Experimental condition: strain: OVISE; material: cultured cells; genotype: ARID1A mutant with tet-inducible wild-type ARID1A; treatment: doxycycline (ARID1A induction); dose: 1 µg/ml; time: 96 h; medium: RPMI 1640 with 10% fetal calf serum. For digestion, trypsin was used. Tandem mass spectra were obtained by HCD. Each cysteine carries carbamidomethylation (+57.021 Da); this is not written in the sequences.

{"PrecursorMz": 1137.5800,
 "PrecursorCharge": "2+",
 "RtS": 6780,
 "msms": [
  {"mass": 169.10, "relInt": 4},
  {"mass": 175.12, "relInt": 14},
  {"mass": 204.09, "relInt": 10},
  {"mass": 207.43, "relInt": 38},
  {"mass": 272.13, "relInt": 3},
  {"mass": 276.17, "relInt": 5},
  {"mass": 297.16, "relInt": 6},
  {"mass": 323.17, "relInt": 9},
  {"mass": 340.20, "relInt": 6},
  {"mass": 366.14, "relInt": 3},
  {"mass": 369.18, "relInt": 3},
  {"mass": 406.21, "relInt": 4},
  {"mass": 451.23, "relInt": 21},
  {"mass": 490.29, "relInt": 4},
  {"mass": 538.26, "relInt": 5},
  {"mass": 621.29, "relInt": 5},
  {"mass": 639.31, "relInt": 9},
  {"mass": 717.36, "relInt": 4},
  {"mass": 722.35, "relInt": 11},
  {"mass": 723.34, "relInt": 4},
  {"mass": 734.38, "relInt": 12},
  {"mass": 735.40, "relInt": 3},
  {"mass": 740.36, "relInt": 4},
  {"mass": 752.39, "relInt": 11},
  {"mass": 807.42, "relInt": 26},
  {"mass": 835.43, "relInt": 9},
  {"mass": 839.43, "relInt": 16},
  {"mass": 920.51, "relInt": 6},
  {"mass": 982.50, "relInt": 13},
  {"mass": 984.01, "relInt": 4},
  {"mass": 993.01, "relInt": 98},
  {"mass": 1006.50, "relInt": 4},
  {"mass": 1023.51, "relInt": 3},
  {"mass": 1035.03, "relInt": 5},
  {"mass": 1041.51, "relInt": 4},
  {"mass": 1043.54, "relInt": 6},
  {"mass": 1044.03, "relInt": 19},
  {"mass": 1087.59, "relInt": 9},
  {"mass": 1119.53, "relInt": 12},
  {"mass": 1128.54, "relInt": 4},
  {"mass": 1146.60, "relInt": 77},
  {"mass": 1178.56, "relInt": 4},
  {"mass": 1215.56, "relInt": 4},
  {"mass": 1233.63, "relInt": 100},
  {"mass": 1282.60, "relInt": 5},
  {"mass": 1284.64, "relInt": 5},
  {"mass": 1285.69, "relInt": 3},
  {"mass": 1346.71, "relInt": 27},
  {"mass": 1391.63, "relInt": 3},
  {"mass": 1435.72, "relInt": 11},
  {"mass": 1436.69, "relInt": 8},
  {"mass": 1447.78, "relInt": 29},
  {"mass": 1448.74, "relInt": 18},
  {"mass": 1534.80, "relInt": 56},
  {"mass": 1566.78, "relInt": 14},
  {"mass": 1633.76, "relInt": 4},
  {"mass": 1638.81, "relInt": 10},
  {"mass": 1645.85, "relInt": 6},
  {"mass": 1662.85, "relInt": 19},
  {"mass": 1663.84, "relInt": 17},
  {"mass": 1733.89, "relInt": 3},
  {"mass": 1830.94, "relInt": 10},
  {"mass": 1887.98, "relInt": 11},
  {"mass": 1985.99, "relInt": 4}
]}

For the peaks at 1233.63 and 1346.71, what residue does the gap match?
The two peaks differ by 113.08; this matches leucine or isoleucine (L/I), residue mass 113.08.

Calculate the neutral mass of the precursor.
2273.145 Da, the result of (m/z minus 1.00728) times 2.

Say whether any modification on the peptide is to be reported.
None.

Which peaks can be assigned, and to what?
175.12 y1, 276.17 y2, 490.29 y4, 807.42 y7, 920.51 y8, 1146.60 y10, 1233.63 y11, 1346.71 y12, 1447.78 y13, 1534.80 y14, 1662.85 y15, 1733.89 y16, 1830.94 y17, 1887.98 y18, 993.01 y19(2+), 1043.54 y20(2+), 740.36 b8, 1041.51 b11, 1128.54 b12, 984.01 y19-18(2+), 1035.03 y20-17(2+), 272.13 b3-18, 369.18 b4-18, 722.35 b8-18, 1023.51 b11-18, 169.10 int(PA), 297.16 int(PAQ), 323.17 int(PGPA), 451.23 int(PGPAQ), 538.26 int(PGPAQS)

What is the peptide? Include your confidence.
TSTPGPAQSTISPEISTETITR (0.99)